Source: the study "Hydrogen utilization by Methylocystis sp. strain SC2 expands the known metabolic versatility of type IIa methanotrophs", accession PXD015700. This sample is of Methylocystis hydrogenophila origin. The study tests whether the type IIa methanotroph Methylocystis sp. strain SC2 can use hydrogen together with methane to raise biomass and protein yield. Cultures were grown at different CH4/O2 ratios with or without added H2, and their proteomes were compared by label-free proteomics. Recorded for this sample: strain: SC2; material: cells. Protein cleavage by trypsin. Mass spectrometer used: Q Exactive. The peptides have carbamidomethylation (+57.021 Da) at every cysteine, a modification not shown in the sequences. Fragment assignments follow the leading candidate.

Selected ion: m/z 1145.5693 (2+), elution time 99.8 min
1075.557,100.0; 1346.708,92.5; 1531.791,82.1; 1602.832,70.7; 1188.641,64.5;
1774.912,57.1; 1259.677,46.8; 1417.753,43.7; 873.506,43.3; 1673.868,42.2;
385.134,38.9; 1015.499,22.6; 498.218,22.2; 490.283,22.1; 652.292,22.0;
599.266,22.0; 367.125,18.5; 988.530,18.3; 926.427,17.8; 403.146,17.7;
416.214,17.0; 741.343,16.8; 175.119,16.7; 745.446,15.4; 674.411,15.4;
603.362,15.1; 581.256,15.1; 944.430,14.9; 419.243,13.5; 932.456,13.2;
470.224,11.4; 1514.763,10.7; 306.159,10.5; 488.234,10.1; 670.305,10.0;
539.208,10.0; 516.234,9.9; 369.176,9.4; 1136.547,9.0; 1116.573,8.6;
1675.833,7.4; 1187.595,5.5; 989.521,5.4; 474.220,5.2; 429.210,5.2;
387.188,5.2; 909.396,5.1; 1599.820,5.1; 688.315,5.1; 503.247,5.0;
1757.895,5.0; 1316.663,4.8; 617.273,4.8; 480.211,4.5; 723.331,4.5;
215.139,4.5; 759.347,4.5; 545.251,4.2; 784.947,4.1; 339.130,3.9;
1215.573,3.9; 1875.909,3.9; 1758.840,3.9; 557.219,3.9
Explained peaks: 175.119 -> y1 | 306.159 -> y2 | 419.243 -> y3 | 490.283 -> y4 | 603.362 -> y5 | 674.411 -> y6 | 745.446 -> y7 | 873.506 -> y9 | 988.530 -> y10 | 1075.557 -> y11 | 1188.641 -> y12 | 1259.677 -> y13 | 1346.708 -> y14 | 1417.753 -> y15 | 1531.791 -> y16 | 1602.832 -> y17 | 1673.868 -> y18 | 1774.912 -> y19 | 403.146 -> b4 | 516.234 -> b5 | 617.273 -> b6 | 688.315 -> b7 | 759.347 -> b8 | 944.430 -> b10 | 1215.573 -> b13 | 1514.763 -> y16-17 | 1757.895 -> y19-17 | 385.134 -> b4-18 | 498.218 -> b5-18 | 599.266 -> b6-18 | 670.305 -> b7-18 | 741.343 -> b8-18 | 926.427 -> b10-18 | 488.234 -> a5 | 1187.595 -> a13 | 215.139 -> int. TI | 387.188 -> int. DGTI
Hits:
1. EDGTITAANASAISDGAAALALMR, 0.99
Mods: none
Elemental formula: C94H160N28O36S
Error: -1.3 ppm
Cleavages seen: 19 of 23
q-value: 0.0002
Measured neutral mass: 2289.124 Da
Residues whose order the peaks leave open: E1-T4, G16-A17